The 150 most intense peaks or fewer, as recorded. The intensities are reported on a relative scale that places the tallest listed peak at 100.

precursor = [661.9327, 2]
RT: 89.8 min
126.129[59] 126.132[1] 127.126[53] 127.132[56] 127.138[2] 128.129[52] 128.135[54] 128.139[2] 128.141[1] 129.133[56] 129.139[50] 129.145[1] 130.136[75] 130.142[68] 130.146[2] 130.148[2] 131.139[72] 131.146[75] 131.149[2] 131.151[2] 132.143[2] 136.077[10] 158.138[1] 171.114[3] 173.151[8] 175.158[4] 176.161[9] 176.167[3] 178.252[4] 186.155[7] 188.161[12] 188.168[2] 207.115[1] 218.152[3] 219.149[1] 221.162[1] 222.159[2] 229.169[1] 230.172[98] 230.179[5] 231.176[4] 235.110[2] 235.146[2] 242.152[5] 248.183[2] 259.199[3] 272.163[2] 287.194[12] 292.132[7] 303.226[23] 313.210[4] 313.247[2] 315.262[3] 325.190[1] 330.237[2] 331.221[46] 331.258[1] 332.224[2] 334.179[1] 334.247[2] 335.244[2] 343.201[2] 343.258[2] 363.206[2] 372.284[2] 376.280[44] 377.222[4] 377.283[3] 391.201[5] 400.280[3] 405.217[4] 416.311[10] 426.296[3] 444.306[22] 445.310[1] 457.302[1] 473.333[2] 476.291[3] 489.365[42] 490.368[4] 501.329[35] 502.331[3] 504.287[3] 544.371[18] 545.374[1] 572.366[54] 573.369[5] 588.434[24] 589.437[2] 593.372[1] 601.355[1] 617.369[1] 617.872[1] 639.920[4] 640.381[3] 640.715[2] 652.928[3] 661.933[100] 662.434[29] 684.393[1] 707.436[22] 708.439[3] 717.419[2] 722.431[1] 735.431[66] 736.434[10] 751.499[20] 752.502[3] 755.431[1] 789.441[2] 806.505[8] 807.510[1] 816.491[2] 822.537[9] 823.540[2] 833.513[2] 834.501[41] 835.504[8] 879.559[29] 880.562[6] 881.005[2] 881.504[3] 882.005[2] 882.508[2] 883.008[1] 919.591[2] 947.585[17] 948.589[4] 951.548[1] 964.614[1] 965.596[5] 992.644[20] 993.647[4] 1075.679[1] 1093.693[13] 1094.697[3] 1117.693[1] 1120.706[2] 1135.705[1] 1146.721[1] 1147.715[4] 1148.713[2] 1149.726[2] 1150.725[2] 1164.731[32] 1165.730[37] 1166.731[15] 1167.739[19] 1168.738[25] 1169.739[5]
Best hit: [TMT6plex]-TLGAYVLK[TMT6plex]
Estimated probability: 99%
Mods: a TMT 6/10/11-plex tag on the N-terminus and a TMT 6/10/11-plex tag on K8 | Elemental formula: C57[13C]8H109N11[15N]2O15 | Calculated mass: 1321.8375 Da | Share of listed intensity explained: 83%
Explained peaks:
y1 376.280
y2 489.365
y3 588.434
y4 751.499
y5 822.537
y6 879.559
y7 992.644
b1 331.221
b2 444.306
b3 501.329
b4 572.366
b5 735.431
b6 834.501
b7 947.585
b2-H2O 426.296
b5-H2O 717.419
b6-H2O 816.491
a1 303.226
a2 416.311
a3 473.333
a4 544.371
a5 707.436
a6 806.505
a7 919.591
parent-H2O 2+ 652.928
parent 2+ 661.933
internal LG 171.114
internal AY-CO 207.115
internal AY 235.110
internal LGA 242.152
internal GAY 292.132
internal AYV 334.179
internal GAYV 391.201
internal LGAY 405.217
immonium Y 136.077
intact tag 230.172
reporter 126.129
reporter 126.132
reporter 127.126
reporter 127.132
reporter 127.138
reporter 128.129
reporter 128.135
reporter 128.139
reporter 128.141
reporter 129.133
reporter 129.139
reporter 129.145
reporter 130.136
reporter 130.142
reporter 130.146
reporter 130.148
reporter 131.139
reporter 131.146
reporter 131.149
reporter 131.151
intact tag 13C 231.176
b1 13C 332.224
y1 13C 377.283
b2 13C 445.310
y2 13C 490.368
b3 13C 502.331
a4 13C 545.374
b4 13C 573.369
y3 13C 589.437
parent 2+ 13C 662.434
a5 13C 708.439
b5 13C 736.434
y4 13C 752.502
a6 13C 807.510
y5 13C 823.540
b6 13C 835.504
y6 13C 880.562
b7 13C 948.589
y7 13C 993.647

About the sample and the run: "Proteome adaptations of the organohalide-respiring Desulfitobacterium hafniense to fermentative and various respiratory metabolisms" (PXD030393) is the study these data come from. The origin of the sample is Desulfitobacterium hafniense DCB-2. Experimental condition: strain: DCB-2; material: cells; extract: OFF-Gel peptide fraction; fraction: 12. The digesting enzyme was trypsin. For these measurements the instrument was Orbitrap Fusion Lumos and fragmentation was done by HCD.